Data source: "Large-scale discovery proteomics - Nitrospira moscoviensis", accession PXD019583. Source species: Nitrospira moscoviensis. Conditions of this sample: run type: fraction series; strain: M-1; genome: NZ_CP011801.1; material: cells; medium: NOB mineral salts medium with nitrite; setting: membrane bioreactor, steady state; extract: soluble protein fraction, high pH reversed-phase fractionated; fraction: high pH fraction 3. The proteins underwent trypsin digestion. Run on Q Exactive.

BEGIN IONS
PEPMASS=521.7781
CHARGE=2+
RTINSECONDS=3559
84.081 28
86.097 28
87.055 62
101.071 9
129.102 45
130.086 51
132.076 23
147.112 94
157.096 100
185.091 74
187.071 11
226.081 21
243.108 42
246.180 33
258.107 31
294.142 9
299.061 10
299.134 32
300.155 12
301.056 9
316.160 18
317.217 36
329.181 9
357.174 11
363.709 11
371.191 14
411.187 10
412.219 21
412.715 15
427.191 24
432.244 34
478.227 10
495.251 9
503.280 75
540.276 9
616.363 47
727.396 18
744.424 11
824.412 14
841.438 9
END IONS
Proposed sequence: (+27.99)-GVNQLADAVK (highly likely)
Modifications: formylation on the N-terminus | Calculated monoisotopic mass: 1041.5455 Da | Mass error: -3.7 ppm | Cleavages seen: 8 of 9 | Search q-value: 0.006 | Source protein: Chaperonin GroEL (groEL, A0A0K2G9S5) | Position in protein: 18-27 | Species: Nitrospira moscoviensis | Residues the ladder does not order: G1-V2
Peak annotations: y1 = 147.112, y2 = 246.180, y3 = 317.217, y4 = 432.244, y5 = 503.280, y6 = 616.363, y7 = 744.424, b2 = 185.091, b3 = 299.134, b4 = 427.191, b5 = 540.276, y1-H2O = 129.102, y1-NH3 = 130.086, y7-NH3 = 727.396, y7-H2O^2 = 363.709, y8-NH3 = 841.438, a2 = 157.096, int AD = 187.071, int NQ = 243.108, int ADA = 258.107, int LAD = 300.155, int ADAV = 357.174, int LADA = 371.191, imm(K-NH3) = 84.081, imm(L/I) = 86.097, imm(N) = 87.055, imm(Q) = 101.071